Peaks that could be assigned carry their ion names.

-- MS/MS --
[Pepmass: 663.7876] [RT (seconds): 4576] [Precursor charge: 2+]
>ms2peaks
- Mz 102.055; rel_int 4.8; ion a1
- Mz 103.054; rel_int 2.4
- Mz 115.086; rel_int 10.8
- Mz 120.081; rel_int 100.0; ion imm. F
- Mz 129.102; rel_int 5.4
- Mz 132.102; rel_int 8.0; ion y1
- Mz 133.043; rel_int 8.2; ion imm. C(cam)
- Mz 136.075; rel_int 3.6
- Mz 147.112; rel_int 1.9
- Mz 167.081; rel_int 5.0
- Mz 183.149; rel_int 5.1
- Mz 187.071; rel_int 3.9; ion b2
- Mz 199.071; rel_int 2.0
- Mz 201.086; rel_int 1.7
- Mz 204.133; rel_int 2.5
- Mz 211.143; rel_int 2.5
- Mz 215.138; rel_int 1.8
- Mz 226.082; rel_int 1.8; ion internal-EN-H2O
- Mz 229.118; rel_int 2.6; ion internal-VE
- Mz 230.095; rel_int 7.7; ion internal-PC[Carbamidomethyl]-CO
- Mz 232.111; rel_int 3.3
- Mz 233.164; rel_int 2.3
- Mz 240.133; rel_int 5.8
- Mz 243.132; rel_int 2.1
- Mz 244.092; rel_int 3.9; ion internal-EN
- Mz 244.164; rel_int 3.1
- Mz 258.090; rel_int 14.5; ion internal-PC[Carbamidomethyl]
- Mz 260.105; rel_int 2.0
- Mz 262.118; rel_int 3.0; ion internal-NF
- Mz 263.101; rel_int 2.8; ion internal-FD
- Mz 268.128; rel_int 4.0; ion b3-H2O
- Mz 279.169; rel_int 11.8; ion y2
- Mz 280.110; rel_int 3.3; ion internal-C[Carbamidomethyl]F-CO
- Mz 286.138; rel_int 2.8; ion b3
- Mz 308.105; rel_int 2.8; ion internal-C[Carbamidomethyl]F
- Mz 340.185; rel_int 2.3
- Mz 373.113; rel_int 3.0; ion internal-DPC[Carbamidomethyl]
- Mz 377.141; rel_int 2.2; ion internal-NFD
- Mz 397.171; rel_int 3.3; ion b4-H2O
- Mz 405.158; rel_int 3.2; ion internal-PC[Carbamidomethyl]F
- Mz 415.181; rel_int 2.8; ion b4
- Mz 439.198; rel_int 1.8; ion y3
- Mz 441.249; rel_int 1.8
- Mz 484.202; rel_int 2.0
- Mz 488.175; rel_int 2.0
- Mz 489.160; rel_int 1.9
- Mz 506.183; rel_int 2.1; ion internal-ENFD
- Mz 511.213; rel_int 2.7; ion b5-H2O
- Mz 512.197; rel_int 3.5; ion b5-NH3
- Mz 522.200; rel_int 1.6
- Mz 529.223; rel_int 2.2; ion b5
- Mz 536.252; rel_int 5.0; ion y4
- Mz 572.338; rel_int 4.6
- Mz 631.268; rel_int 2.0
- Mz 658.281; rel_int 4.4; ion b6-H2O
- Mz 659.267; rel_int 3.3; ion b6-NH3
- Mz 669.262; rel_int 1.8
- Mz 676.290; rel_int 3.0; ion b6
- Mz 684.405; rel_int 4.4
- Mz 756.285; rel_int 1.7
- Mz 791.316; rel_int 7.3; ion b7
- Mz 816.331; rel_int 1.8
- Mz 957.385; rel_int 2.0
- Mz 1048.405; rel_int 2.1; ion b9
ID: EGVENFDPC[Carbamidomethyl]FL, probability 99%
Error: +0.6 ppm | Matched intensity: 72% | Bond coverage: 9 of 10 | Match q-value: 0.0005 | Protein: Phosphoribulokinase (Prk, B5Y5F0) | Protein's organism: Phaeodactylum tricornutum | Cleavage: one end was not made by the enzyme

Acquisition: Source organism: Phaeodactylum tricornutum. The proteins were cleaved with trypsin. Instrument of acquisition: Q Exactive Plus.